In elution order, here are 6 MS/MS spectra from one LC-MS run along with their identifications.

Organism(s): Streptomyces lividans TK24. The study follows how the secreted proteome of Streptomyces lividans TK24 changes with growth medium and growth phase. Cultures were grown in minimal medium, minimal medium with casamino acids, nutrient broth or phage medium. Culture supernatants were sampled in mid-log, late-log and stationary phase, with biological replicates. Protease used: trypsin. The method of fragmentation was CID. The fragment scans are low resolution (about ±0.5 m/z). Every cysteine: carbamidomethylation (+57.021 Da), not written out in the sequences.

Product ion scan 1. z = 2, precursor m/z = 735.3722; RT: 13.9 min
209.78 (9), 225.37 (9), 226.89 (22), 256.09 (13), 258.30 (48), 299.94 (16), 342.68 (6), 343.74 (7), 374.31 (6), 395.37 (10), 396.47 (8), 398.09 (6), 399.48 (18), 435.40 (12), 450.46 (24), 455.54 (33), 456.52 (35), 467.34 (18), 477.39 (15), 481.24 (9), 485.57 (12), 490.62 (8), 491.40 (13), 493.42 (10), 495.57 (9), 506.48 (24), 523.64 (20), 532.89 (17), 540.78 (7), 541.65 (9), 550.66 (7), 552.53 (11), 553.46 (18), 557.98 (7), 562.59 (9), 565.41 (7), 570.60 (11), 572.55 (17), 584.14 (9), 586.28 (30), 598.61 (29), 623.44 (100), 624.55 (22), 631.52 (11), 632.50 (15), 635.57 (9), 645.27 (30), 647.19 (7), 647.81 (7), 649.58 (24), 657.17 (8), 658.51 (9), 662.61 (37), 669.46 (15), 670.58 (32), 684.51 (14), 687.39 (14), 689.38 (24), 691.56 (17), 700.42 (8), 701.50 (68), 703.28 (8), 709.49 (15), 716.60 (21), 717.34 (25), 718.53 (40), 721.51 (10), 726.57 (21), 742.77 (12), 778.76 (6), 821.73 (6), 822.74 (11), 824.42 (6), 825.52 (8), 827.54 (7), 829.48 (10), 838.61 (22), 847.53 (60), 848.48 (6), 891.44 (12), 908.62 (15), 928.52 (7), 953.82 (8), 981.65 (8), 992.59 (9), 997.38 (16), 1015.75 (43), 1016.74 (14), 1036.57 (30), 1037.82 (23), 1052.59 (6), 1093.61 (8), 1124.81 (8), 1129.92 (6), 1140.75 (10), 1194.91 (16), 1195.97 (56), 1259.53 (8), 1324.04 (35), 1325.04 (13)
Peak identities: b4 = 455.54; b5 = 552.53; y6 = 562.59; b6 = 623.44; b6 M+1 = 624.55; y7-H2O = 631.52; y7-NH3 = 632.50; y7 = 649.58; b14(2+) = 662.61; prec-H2O(2+) = 726.57; b8 = 821.73; y9 = 847.53; y9 M+1 = 848.48; b9 = 908.62; y11 = 1015.75; y11 M+1 = 1016.74; b13 = 1194.91; b14 = 1324.04; b14 M+1 = 1325.04
Candidates, best first:
1. LGQRPAPTSGASAEQ - high
Theoretical neutral mass: 1468.7270 Da | Explained intensity: 28% | Measured neutral mass: 1468.730 Da | Order not fixed by the main ion series: L1-R4, P7-T8, G10-A13

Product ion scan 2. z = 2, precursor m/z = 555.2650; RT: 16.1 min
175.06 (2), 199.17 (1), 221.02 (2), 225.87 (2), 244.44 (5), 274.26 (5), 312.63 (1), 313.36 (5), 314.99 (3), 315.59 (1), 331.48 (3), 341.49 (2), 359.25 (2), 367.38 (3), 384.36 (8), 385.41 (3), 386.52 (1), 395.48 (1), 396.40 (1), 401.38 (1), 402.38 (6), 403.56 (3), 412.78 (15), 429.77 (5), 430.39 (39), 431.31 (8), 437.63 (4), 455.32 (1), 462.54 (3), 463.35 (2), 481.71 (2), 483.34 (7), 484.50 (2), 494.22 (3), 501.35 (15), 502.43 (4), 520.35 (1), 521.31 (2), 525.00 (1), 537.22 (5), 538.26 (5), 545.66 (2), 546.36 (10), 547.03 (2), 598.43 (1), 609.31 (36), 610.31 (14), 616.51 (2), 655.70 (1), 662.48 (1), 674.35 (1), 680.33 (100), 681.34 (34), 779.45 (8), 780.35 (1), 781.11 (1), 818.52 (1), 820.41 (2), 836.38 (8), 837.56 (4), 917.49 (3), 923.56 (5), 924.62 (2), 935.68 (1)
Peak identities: b4-H2O = 313.36; b5 = 430.39; b5 M+1 = 431.31; b6-H2O = 483.34; b6-H2O M+1 = 484.50; y4 = 494.22; b6 = 501.35; b6 M+1 = 502.43; prec-H2O(2+) = 546.36; y5 = 609.31; y5 M+1 = 610.31; y6 = 680.33; y6 M+1 = 681.34; y7 = 779.45; y7 M+1 = 780.35; b10-H2O = 917.49; y9 = 923.56; y9 M+1 = 924.62
Candidates, best first:
1. ADSGVAN[+0.9840]GYVR - high
Theoretical neutral mass: 1108.5149 Da | Explained intensity: 69% | Measured neutral mass: 1108.515 Da | Order not fixed by the main ion series: A1-D2, S3-G4, G8-R11

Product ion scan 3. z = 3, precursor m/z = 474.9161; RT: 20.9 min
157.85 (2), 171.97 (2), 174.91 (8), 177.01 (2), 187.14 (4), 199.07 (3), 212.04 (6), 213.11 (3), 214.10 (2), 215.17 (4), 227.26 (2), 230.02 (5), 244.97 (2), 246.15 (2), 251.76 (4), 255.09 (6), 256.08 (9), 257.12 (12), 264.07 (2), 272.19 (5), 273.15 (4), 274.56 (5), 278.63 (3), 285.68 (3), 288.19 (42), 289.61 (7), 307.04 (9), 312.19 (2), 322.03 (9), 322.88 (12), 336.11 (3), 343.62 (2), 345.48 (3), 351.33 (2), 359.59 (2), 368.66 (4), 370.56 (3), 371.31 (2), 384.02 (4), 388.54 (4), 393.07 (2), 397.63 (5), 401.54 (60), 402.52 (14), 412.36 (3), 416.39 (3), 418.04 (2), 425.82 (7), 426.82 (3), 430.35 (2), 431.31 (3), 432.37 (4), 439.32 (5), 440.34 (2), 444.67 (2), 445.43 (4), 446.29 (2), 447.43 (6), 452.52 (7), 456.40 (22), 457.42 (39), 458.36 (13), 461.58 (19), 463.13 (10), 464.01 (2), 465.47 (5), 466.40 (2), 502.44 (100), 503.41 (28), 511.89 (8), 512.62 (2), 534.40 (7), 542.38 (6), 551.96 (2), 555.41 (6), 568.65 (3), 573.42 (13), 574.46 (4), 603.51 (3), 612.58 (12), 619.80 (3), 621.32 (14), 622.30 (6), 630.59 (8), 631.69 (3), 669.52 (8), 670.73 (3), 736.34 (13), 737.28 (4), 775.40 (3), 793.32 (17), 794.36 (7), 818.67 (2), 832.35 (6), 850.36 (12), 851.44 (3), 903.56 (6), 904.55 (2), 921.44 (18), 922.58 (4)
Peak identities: y2 = 288.19; y8(2+) = 401.54; b10(2+) = 461.58; y4 = 502.44; y4 M+1 = 503.41; b11(2+) = 511.89; y5-H2O = 555.41; y5 = 573.42; y5 M+1 = 574.46; y12(2+) = 619.80; b6 = 621.32; b6 M+1 = 622.30; y6 = 630.59; y6 M+1 = 631.69; b7 = 736.34; b7 M+1 = 737.28; b8 = 793.32; b8 M+1 = 794.36; b9 = 850.36; b9 M+1 = 851.44; b10 = 921.44; b10 M+1 = 922.58
Candidates, best first:
1. LAHPDSN[+0.9840]GGATLLR - fairly high
Theoretical neutral mass: 1421.7263 Da | Explained intensity: 49% | Measured neutral mass: 1421.726 Da | Order not fixed by the main ion series: L1-A2, H3-S6, L13-R14

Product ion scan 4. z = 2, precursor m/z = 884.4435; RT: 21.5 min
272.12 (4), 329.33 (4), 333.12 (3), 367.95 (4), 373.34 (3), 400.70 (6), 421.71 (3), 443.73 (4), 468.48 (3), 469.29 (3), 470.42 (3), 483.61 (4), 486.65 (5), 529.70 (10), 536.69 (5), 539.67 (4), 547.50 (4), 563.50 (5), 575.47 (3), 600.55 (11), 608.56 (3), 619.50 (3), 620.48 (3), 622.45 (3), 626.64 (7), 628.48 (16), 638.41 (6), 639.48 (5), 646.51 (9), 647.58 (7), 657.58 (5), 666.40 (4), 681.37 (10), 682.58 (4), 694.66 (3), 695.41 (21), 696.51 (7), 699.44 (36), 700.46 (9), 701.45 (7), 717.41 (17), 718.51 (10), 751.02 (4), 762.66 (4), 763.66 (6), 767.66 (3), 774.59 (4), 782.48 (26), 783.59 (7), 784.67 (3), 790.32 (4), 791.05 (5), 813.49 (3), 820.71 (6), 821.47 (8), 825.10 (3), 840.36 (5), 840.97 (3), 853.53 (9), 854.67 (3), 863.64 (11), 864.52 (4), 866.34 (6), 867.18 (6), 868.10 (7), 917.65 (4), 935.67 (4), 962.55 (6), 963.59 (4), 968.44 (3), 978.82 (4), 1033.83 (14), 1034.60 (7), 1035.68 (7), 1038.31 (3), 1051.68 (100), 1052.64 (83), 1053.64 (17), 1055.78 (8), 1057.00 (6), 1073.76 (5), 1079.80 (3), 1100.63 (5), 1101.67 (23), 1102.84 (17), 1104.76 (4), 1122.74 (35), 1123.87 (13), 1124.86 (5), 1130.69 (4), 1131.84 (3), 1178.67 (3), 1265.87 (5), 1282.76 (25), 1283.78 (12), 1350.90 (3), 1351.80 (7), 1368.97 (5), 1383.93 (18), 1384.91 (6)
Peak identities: b5-H2O = 468.48; y7-H2O = 620.48; b6-H2O = 628.48; y7 = 638.41; b6 = 646.51; y8 = 695.41; y8 M+1 = 696.51; b7-H2O = 699.44; b7-H2O M+1 = 700.46; b7 = 717.41; b7 M+1 = 718.51; y9 = 782.48; y9 M+1 = 783.59; y10 = 853.53; y10 M+1 = 854.67; y12 = 1051.68; y12 M+1 = 1052.64; b11-H2O = 1055.78; b11 = 1073.76; y13-H2O = 1104.76; y13 = 1122.74; y13 M+1 = 1123.87; b12 = 1130.69; b12 M+1 = 1131.84; y14 = 1282.76; y14 M+1 = 1283.78; y15 = 1383.93; y15 M+1 = 1384.91
Candidates, best first:
1. AVTLTCAPTASGTHPAAAA - high
Theoretical neutral mass: 1766.8621 Da | Explained intensity: 56% | Measured neutral mass: 1766.872 Da | Order not fixed by the main ion series: A1-L4, P8-T9, T13-A19

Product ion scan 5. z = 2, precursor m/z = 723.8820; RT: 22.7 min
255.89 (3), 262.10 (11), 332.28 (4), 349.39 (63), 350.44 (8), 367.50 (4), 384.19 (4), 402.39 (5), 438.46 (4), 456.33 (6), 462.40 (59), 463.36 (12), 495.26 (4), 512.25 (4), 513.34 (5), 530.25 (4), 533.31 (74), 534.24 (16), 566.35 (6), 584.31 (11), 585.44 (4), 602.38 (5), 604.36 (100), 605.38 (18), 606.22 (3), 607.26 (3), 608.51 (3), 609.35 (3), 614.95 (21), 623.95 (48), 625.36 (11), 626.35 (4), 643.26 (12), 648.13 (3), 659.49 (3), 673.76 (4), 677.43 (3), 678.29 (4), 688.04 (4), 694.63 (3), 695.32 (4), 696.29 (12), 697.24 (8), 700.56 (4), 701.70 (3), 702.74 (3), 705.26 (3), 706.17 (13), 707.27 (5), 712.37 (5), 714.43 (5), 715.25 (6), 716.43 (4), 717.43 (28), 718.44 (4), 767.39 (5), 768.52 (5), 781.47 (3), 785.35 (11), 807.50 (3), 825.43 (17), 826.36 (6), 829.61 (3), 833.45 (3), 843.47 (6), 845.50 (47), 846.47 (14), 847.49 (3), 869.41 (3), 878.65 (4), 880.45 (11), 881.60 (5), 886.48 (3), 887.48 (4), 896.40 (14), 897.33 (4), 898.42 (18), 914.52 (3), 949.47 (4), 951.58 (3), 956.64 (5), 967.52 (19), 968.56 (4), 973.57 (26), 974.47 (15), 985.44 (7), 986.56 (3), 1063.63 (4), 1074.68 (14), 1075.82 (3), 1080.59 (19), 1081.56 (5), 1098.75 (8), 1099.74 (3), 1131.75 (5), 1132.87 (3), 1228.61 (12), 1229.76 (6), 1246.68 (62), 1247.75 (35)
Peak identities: y2 = 262.10; y3-NH3 = 332.28; y3 = 349.39; y3 M+1 = 350.44; y4 = 462.40; y4 M+1 = 463.36; y5 = 533.31; y5 M+1 = 534.24; b6-H2O = 584.31; b6-H2O M+1 = 585.44; b6 = 602.38; y6 = 604.36; y6 M+1 = 605.38; y12-H2O(2+) = 614.95; y12(2+) = 623.95; b7-H2O = 712.37; y7 = 717.43; y7 M+1 = 718.44; b8-H2O = 825.43; b8 = 843.47; y8 = 845.50; y8 M+1 = 846.47; a9 = 886.48; b9-H2O = 896.40; b9-H2O M+1 = 897.33; b9 = 914.52; b10-H2O = 967.52; y9 = 973.57; y9 M+1 = 974.47; b10 = 985.44; b10 M+1 = 986.56; y10 = 1074.68; y10 M+1 = 1075.82; b11-H2O = 1080.59; b11 = 1098.75; b11 M+1 = 1099.74; y12-H2O = 1228.61; y12-H2O M+1 = 1229.76; y12 = 1246.68; y12 M+1 = 1247.75
Candidates, best first:
1. TVN[+0.9840]GTQQLAALSSR - high
Theoretical neutral mass: 1445.7474 Da | Explained intensity: 73% | Measured neutral mass: 1445.749 Da | Order not fixed by the main ion series: T1-V2, N3-G4, S13-R14

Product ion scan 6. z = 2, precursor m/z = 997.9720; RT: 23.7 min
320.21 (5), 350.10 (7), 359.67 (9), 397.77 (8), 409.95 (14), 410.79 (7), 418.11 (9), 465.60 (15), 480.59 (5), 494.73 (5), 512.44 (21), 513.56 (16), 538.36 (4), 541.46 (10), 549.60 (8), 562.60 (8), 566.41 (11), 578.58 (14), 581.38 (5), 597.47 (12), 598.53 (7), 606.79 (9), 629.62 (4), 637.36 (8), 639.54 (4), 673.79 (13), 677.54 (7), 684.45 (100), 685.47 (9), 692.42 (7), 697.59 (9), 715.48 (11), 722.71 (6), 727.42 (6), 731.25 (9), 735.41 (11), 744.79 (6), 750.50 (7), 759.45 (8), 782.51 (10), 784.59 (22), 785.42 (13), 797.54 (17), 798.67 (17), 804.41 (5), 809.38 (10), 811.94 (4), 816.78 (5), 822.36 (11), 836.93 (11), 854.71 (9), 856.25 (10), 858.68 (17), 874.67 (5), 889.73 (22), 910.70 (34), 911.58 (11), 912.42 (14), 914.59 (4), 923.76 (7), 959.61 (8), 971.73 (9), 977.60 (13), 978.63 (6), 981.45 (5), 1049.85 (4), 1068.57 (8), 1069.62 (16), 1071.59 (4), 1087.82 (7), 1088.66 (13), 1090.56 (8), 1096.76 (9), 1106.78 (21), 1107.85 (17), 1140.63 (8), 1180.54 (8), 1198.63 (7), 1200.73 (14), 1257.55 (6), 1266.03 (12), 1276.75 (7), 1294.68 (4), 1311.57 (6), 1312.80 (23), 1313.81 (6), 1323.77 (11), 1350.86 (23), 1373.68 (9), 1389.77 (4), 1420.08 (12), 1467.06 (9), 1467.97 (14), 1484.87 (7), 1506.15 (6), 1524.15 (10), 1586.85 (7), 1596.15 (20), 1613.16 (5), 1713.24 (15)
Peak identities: y4 = 512.44; y11(2+) = 597.47; y6 = 684.45; y6 M+1 = 685.47; b9-H2O = 784.59; y7 = 797.54; y8 = 910.70; y8 M+1 = 911.58; b12-NH3 = 1068.57; y10 = 1106.78; y10 M+1 = 1107.85; b13 = 1198.63; b15-H2O = 1350.86
Candidates, best first:
1. TGNQAGSDASPVLLGDYKSD - fairly high
Theoretical neutral mass: 1993.9229 Da | Explained intensity: 28% | Measured neutral mass: 1993.929 Da | Order not fixed by the main ion series: T1-A9, P11-V12, G15-D16, Y17-D20